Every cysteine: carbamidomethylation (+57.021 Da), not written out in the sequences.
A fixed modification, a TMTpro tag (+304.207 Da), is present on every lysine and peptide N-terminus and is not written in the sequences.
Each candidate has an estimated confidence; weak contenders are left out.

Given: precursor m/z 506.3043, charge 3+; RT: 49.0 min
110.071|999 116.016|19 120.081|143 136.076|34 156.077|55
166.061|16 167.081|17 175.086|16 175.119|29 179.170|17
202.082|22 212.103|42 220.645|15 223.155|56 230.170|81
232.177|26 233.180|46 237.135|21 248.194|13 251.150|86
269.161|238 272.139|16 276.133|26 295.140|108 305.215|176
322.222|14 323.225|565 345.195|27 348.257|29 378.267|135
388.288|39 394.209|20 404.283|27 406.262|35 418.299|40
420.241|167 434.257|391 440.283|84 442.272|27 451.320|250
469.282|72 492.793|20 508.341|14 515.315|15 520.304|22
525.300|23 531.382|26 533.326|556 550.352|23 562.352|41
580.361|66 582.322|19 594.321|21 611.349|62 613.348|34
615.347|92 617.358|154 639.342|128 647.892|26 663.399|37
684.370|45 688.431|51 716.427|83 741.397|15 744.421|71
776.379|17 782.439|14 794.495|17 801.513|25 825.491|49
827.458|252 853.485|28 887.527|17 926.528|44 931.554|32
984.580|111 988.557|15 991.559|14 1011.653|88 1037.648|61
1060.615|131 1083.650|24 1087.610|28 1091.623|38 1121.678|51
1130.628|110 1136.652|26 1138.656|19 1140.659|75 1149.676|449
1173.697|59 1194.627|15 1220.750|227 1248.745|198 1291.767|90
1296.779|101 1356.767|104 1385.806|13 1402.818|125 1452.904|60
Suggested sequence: EVTRFEK - 95%
Modified residues: only the fixed ones
Molecular formula: C56[13C]14H115N13[15N]4O19
Calculated monoisotopic mass: 1515.8906 Da
Intensity explained: 22%
Species: Rattus norvegicus
Neutral mass: 1515.891 Da
Order not shown by the fragments: R4-F5
Matched peaks: [(451.320, "y(1)"), (580.361, "y(2)"), (442.272, "y(4) 2+"), (984.580, "y(5)"), (492.793, "y(5) 2+"), (1083.650, "y(6)"), (434.257, "b(1)"), (533.326, "b(2)"), (562.352, "y(2)-H2O"), (515.315, "b(2)-H2O"), (406.262, "a(1)"), (120.081, "F immonium"), (305.215, "whole tag")]

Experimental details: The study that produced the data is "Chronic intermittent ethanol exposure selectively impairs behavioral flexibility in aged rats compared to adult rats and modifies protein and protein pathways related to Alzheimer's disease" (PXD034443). Species of origin: Rattus norvegicus. Recorded for this sample: material: hippocampus; time: aged (70 weeks old at start); tmt mix: ethanol gavage and water gavage rats; fraction: 7. Proteolytic enzyme: trypsin. Instrument: Q Exactive HF.